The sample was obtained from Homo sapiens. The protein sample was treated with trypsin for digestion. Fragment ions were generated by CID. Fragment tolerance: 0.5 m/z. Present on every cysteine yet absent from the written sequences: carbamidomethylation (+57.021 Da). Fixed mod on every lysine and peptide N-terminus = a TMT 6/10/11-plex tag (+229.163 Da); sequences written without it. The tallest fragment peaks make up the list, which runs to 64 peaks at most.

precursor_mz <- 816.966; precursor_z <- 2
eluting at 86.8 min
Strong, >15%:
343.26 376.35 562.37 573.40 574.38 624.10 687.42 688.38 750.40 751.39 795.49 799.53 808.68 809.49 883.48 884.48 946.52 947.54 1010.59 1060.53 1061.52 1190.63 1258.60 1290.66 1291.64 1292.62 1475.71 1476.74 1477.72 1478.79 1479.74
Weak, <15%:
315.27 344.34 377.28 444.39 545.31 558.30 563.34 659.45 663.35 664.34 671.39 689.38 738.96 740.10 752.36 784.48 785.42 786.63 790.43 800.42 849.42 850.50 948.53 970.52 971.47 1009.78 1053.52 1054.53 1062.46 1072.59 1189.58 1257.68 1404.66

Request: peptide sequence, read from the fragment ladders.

The 2+ precursor ion, m/z 816.966, has neutral mass 1631.917 Da.

With water plus a proton (19.018) as the starting point, the y ladder from the C-terminus reads:
y1 376.35: +357.33 = K(+229.16)
y? 562.37: +186.02 = a gap that may be W, or A + D, or E + G, or S + V (this step gives no order)
y? 663.35: +100.98 = T
y? 750.40: +87.05 = S
y? 849.42: +99.02 = V
y? 946.52: +97.10 = P
y? 1060.53: +114.01 = N
y? 1189.58: +129.05 = E
y? 1290.66: +101.08 = T
Final y -> MH+: 342.26 = L/I with the terminal +229.16

b series, N-terminal end first, starting from the mass of a proton (1.007):
b1 343.26: +342.25 = L/I with the terminal +229.16
b2 444.39: +101.13 = T
b3 573.40: +129.01 = E
b4 687.42: +114.02 = N
b5 784.48: +97.06 = P
b6 883.48: +99.00 = V
b7 970.52: +87.04 = S
b? 1257.68: +287.16 = a gap that may be M + R, or T + W (this step gives no order)
What remains between the final b ion and the whole peptide (MH+, less water)? 357.23 = K(+229.16)

What the steps support is LTENPVST<186.02>K; they leave the rest open. Leu and Ile weigh the same, so both are written L.

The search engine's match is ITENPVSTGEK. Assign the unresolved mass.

186.02 = GE (calculated 186.064)
The whole peptide comes to 1631.914 Da, against 1631.917 measured.

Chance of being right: 99%
Fragment matches: 376.35 [y1]; 562.37 [y3]; 663.35 [y4]; 750.40 [y5]; 849.42 [y6]; 946.52 [y7]; 1060.53 [y8]; 1189.58 [y9]; 1290.66 [y10]; 343.26 [b1]; 444.39 [b2]; 573.40 [b3]; 687.42 [b4]; 784.48 [b5]; 883.48 [b6]; 970.52 [b7]; 1257.68 [b10]; 1053.52 [b8-H2O]; 1054.53 [b8-NH3]; 315.27 [a1]; 659.45 [a4]; 545.31 [a3 or y3-NH3]; 377.28 [y1 M+1]